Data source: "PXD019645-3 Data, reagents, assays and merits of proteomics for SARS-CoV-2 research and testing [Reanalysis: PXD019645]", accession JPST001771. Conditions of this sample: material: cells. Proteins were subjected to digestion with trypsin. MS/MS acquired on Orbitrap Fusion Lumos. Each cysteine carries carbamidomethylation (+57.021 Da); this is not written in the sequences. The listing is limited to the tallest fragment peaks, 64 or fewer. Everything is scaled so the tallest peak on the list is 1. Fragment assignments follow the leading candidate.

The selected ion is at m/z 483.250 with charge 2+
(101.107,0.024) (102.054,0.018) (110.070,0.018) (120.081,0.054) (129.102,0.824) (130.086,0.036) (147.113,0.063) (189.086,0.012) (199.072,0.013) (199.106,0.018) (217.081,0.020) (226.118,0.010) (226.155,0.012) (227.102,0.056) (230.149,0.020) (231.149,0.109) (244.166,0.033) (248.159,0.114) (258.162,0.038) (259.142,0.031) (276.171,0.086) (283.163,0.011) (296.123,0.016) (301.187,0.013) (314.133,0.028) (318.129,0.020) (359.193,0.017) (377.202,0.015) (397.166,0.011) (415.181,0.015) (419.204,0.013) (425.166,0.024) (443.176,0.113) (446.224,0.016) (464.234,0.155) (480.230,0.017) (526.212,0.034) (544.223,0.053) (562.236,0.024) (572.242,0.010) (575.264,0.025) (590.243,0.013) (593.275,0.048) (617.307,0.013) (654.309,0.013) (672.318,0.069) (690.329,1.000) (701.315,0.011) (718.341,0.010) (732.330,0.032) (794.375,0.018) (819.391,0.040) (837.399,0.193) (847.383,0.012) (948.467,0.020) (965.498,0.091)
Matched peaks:
* 147.113 = y1 +K
* 248.159 = y2 +T
* 377.202 = y3 +E
* 464.234 = y4 +S
* 593.275 = y5 +E
* 690.329 = y6 +P
* 837.399 = y7 +F
* 419.204 = y7++
* 276.171 = b2 +KF
* 718.341 = b6
* 819.391 = b7 +T
* 129.102 = y1-H2O
* 130.086 = y1-NH3
* 230.149 = y2-H2O
* 359.193 = y3-H2O
* 446.224 = y4-H2O
* 575.264 = y5-H2O
* 672.318 = y6-H2O
* 258.162 = b2-H2O
* 259.142 = b2-NH3
* 701.315 = b6-NH3
* 101.107 = a1
* 965.498 = prec
* 189.086 = internal ES-CO
* 199.072 = internal ES-H2O
* 199.106 = internal PE-CO
* 217.081 = internal ES
* 227.102 = internal PE
* 296.123 = internal PES-H2O
* 314.133 = internal PES
* 318.129 = internal SET
* 443.176 = internal PESE
* 544.223 = internal PESET
* 102.054 = imm E
* 120.081 = imm F
Top candidate: KFPESETK (99%)
Mods: none
Formula: C43H68N10O15
Explained intensity: 88%
Cleavages seen: 7 of 7
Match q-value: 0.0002
Order taken from the database: none